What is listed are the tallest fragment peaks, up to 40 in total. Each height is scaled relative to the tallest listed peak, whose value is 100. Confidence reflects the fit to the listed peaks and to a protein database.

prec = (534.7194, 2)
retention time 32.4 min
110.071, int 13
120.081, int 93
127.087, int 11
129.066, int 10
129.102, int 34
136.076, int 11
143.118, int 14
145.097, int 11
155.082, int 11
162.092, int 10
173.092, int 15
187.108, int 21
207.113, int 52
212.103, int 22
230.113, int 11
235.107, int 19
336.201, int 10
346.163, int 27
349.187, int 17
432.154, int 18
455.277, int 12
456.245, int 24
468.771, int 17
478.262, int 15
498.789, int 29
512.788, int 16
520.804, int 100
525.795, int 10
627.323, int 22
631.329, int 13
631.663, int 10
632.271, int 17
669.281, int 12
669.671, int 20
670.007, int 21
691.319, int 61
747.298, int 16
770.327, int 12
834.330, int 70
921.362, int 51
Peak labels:
ion	m/z
y3 +HEM(ox)	432.154
y5 +VT	632.271
y6 +D	747.298
y7 +S	834.330
y8 +S	921.362
b2 +FS	235.107
y7-CH4SO	770.327
a2	207.113
H immonium	110.071
F immonium	120.081
Suggested sequence: FSSDVTHEM(ox) (confidence 0.99)
Modifications: oxidation on M9
Precursor mass error: +1.2 ppm
Explained intensity: 37%
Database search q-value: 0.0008
From protein: Inositol-pentakisphosphate 2-kinase (IPPK, Q9H8X2)
Order not fixed by the main ion series: V5-T6, H7-M9

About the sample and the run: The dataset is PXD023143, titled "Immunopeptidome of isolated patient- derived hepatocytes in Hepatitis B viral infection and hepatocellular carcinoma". The analysed material came from Homo sapiens. No enzymatic digestion preceded the measurement of these peptides. Mass spectrometer Orbitrap Fusion Lumos, fragmentation HCD.